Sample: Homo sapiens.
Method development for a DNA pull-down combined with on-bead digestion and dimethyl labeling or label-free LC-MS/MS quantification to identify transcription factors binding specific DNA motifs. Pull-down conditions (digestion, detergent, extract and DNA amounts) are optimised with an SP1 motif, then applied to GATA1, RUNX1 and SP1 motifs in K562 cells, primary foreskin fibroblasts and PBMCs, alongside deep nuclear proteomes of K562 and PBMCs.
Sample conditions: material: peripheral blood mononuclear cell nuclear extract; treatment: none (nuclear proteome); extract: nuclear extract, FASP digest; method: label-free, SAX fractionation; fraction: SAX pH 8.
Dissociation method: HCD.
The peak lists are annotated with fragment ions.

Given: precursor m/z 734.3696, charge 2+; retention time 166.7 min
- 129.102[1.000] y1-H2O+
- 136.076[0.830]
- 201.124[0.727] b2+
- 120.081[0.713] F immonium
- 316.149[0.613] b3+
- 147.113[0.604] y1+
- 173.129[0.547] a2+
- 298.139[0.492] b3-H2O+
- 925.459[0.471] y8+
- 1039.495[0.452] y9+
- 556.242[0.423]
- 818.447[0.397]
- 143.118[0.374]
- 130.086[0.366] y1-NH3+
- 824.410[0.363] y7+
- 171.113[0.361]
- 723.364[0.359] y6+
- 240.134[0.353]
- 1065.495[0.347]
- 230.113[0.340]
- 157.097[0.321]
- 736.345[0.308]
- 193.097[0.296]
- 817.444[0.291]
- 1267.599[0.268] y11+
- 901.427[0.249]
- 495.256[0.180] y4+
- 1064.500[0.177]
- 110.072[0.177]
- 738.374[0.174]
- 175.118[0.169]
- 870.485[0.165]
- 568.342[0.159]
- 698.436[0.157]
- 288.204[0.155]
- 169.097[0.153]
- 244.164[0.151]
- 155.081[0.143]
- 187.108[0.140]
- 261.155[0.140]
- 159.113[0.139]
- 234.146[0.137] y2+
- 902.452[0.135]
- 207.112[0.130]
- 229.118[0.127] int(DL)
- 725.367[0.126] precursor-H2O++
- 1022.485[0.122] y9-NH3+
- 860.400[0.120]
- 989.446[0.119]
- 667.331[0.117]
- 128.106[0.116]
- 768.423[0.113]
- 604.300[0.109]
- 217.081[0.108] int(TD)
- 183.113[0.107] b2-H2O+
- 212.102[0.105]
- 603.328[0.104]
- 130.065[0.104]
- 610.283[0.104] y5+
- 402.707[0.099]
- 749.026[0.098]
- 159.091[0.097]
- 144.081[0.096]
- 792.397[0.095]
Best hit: VTDLNTTLDNFSK (confidence 99%)
Formula: C63H102N16O24
Theoretical neutral mass: 1466.7253 Da
Precursor error: -0.4 ppm
Matched intensity: 47%
Species: Homo sapiens
Neutral mass: 1466.725 Da
Residues whose order the peaks leave open: V1-T2, N10-F11